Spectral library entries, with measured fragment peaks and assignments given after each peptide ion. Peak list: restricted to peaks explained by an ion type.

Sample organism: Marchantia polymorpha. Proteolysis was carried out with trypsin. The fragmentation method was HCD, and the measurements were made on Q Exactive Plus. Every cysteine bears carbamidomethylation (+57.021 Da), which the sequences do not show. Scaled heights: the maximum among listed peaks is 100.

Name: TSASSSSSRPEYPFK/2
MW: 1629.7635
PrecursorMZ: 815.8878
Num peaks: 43
129.102 22 y1-H2O
130.086 16 y1-NH3
136.076 4 imm(Y)
147.112 39 y1
161.092 16 a2
171.076 26 b2-H2O
189.086 26 b2
217.134 15 PF-CO internal
242.112 35 b3-H2O
245.128 14 PF internal
260.123 9 b3
294.181 16 y2
329.145 7 b4-H2O
347.158 8 b4
373.225 6 y3-H2O
391.233 100 y3
416.176 5 b5-H2O
554.295 37 y4
599.297 5 y10^2
611.773 5 b12-H2O^2
620.772 11 b12^2
642.814 8 y11^2
669.298 13 b13^2
686.328 20 y12^2
721.846 56 y13^2
762.372 4 y6-H2O
765.363 29 y14^2
780.391 21 y6
806.882 51 precursor-H2O^2
851.385 21 b9
936.489 5 y7
1023.519 10 y8
1049.486 5 a11
1077.476 54 b11
1110.560 19 y9
1197.583 25 y10
1212.553 12 a12
1222.537 6 b12-H2O
1240.540 89 b12
1284.625 26 y11
1371.642 28 y12
1442.685 13 y13
1484.661 25 b14
ID confidence: high

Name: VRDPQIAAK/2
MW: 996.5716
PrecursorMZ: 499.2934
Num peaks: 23
101.108 5 imm(K)
112.087 7 imm(R-NH3)
129.102 100 y1-H2O
130.086 36 y1-NH3
147.112 61 y1
200.139 10 y2-H2O
201.123 10 y2-NH3
213.086 7 DP internal
218.150 36 y2
239.149 6 b2-NH3
289.188 21 y3
298.662 19 b5^2
355.201 15 b6^2
371.203 26 b3
390.721 11 b7^2
596.314 54 b5
627.383 15 y6
681.402 12 a6
709.397 32 b6
742.409 4 y7
780.429 26 b7
823.480 18 a8
851.471 30 b8
ID confidence: high

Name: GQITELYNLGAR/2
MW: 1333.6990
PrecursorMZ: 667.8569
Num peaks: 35
101.071 5 imm(Q)
102.055 3 imm(E)
129.066 9 GA internal
136.075 5 imm(Y)
158.092 4 a2
169.060 23 b2-NH3
175.118 8 y1
186.087 100 b2
187.144 5 IT-CO internal
197.128 6 IT-H2O internal
203.102 2 TE-CO internal
215.138 12 IT internal
231.097 4 TE internal
243.133 4 EL internal
246.155 3 y2
299.170 12 b3
303.177 11 y3
326.170 5 ITE-H2O internal
344.180 4 ITE internal
382.206 3 b4-H2O
383.193 2 b4-NH3
400.218 5 b4
416.259 6 y4
511.250 4 b5-H2O
529.260 3 b5
530.304 13 y5
693.366 37 y6
806.450 35 y7
917.485 2 y8-H2O
935.492 34 y8
1018.530 3 y9-H2O
1019.514 2 y9-NH3
1036.539 73 y9
1131.611 2 y10-H2O
1149.624 26 y10
ID confidence: high